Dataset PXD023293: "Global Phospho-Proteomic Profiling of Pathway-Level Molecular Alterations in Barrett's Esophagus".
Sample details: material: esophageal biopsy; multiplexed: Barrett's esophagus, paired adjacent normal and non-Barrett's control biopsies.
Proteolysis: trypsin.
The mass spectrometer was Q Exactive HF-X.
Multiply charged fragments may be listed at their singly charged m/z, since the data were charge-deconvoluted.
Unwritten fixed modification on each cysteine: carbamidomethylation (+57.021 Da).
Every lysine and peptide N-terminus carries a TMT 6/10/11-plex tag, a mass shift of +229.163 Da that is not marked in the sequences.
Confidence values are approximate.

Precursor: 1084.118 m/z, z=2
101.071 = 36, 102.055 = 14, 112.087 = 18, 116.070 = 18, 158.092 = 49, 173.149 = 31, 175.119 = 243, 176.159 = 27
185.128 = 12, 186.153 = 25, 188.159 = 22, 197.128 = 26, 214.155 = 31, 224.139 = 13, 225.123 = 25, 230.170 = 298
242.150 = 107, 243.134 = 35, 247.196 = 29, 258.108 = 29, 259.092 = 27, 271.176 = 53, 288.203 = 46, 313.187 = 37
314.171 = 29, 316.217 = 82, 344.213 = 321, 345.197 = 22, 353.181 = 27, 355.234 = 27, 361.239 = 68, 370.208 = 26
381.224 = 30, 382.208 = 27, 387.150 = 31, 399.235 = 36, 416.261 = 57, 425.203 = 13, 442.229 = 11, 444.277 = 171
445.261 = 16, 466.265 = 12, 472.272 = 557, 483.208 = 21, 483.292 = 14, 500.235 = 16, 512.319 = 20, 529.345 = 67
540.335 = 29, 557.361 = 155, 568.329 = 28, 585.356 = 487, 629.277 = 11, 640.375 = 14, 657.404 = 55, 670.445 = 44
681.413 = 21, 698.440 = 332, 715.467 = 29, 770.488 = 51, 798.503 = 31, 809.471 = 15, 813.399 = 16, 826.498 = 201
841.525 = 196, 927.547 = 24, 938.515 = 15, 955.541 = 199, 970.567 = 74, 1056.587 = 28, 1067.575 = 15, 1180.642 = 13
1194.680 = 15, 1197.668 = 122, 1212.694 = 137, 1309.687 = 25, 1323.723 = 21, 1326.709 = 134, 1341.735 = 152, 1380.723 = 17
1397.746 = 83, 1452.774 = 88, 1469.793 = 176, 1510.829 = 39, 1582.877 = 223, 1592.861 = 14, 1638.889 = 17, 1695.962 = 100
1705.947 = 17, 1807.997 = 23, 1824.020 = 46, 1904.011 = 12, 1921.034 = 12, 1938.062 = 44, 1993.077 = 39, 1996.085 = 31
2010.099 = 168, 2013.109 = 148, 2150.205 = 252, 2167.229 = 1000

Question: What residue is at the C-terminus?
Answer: Arginine (R).

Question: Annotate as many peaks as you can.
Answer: 175.119 y1; 288.203 y2; 416.261 y3; 529.345 y4; 657.404 y5; 770.488 y6; 841.525 y7; 970.567 y8; 1212.694 y10; 1341.735 y11; 1469.793 y12; 1582.877 y13; 1695.962 y14; 1824.020 y15; 344.213 b1; 472.272 b2; 585.356 b3; 698.440 b4; 826.498 b5; 955.541 b6; 1197.668 b8; 1326.709 b9; 1397.746 b10; 1510.829 b11; 1638.889 b12; 158.092 y1-NH3; 271.176 y2-NH3; 399.235 y3-NH3; 512.319 y4-NH3; 640.375 y5-NH3; 1194.680 y10-H2O; 1323.723 y11-H2O; 1452.774 y12-NH3; 568.329 b3-NH3; 681.413 b4-NH3; 809.471 b5-NH3; 938.515 b6-NH3; 1180.642 b8-NH3; 1309.687 b9-NH3; 1380.723 b10-NH3; 316.217 a1; 444.277 a2; 557.361 a3; 670.445 a4; 798.503 a5; 927.547 a6; 2167.229 precursor; 185.128 int(AL); 214.155 int(QL-CO); 225.123 int(EL-H2O); 242.150 int(QL); 243.134 int(EL); 258.108 int(QE); 259.092 int(EE); 313.187 int(ALQ); 314.171 int(LEA); 355.234 int(QLL); 370.208 int(QLQ); 387.150 int(QEE); 442.229 int(EALQ); 483.292 int(QLLQ); 500.235 int(LQEE); 101.071 imm Q; 102.055 imm E; 112.087 imm R-NH3; 230.170 whole tag

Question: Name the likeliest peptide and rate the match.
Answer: NQLLQEELEALQLQLR
Confidence: secure
Not ruled out: -